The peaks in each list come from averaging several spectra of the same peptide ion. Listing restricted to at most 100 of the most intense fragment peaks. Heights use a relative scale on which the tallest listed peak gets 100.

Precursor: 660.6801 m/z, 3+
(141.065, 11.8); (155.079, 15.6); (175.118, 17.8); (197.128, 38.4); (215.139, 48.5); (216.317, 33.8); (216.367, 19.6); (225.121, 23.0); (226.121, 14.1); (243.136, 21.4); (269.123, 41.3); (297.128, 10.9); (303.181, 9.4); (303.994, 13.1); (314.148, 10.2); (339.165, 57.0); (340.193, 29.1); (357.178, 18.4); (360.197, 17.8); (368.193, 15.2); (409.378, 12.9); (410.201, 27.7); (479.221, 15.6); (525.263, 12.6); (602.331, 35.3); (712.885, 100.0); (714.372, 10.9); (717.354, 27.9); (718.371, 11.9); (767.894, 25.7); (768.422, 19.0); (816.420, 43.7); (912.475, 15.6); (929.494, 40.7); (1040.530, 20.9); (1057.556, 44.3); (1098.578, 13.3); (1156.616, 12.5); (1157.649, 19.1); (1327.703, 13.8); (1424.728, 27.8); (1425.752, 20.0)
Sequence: ELNAQPGNVQLVDNKGQR (confidence 99%)
Modifications: none; Chemical formula: C82H138N28O29; Theoretical neutral mass: 1979.0185 Da; Share of listed intensity explained: 76%; Protein: Outer-membrane lipoprotein LolB (lolB, P61320); Protein positions: 95-112; Taxon: Escherichia coli; Stretches of unproven order: E1-L2, A4-Q5, G7-N8, N14-K15
Interpreted peaks: 155.08 internal-PG, 175.12 y1, 215.14 a2, 225.12 b2-H2O, 226.12 internal-QP, 243.14 b2, 269.12 internal-PGN, 303.18 y2, 314.15 internal-NAQ, 339.17 b3-H2O, 357.18 b3, 360.20 y3, 368.19 internal-PGNV, 410.20 b4-H2O, 602.33 y5, 712.89 y13++, 717.35 y6, 767.89 y14-H2O++, 768.42 y14-NH3++, 816.42 y7, 912.48 y8-NH3, 929.49 y8, 1040.53 y9-NH3, 1057.56 y9, 1156.62 y10, 1327.70 y12, 1424.73 y13, 1425.75 y13 M+1

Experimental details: Sample organism: Escherichia coli. Precursor fragmentation: HCD.